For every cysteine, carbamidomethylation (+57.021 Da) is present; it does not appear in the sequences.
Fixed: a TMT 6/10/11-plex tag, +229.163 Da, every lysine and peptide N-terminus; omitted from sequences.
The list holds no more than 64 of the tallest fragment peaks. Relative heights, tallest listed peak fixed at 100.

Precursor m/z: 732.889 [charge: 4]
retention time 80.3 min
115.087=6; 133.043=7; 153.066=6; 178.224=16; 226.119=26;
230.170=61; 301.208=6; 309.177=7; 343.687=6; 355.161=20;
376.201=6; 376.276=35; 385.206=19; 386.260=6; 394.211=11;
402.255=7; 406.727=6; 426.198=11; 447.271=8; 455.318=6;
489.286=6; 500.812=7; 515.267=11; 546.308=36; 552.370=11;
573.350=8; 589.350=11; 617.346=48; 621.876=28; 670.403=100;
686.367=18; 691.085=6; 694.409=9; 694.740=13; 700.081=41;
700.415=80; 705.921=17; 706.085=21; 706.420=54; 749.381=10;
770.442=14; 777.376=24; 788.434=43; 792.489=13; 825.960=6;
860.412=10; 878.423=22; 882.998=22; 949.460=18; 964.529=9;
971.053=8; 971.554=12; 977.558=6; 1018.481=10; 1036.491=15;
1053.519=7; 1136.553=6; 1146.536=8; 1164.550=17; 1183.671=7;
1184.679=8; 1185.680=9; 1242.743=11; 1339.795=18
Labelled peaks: 376.276 [y1 +K]; 788.434 [y5]; 573.350 [y6^2 +K]; 1242.743 [y7 +P]; 621.876 [y7^2]; 1339.795 [y8 +P]; 670.403 [y8^2]; 447.271 [y8^3]; 705.921 [y9^2 +A]; 770.442 [y10^2 +E]; 882.998 [y12^2 +PQ]; 301.208 [b1 +A]; 402.255 [b2 +T]; 489.286 [b3 +S]; 546.308 [b4 +G]; 617.346 [b5 +A]; 777.376 [b6 +C]; 878.423 [b7 +T]; 949.460 [b8 +A]; 1036.491 [b9 +S]; 1164.550 [b10 +Q]; 825.960 [y11-17^2]; 860.412 [b7-18]; 1018.481 [b9-18]; 1146.536 [b10-18]; 589.350 [a5]; 749.381 [a6]; 1136.553 [a10]; 226.119 [QP internal]; 355.161 [PQE internal]; 426.198 [PQEA internal]; 455.318 [PK internal]; 552.370 [PPK internal]; 133.043 [immonium C(cam)]; 230.170 [whole tag]
Hits:
1. ATSGACTASQPQEAPPKPAEDK [99%]
Modified residues: only the fixed ones | Backbone bonds with an ion: 17 of 21 | From protein: Putative lipid scramblase CLPTM1 (Clptm1, Q8VBZ3) | Location: 640-661 | Order taken from the database: P11-Q12, P18-D21

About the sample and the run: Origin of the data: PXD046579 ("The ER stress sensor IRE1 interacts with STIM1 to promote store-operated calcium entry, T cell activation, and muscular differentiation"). The sample comes from Mus musculus. Sample conditions: strain: mouse embryonic fibroblasts; material: cells; medium: 25 mM glucose medium; extract: Fe-NTA phosphopeptide enrichment; mixed genotypes: IRE1 knockout and IRE1 knockout with IRE1-HA re-expression. Digestion: trypsin. Acquired on Orbitrap Fusion Lumos with HCD.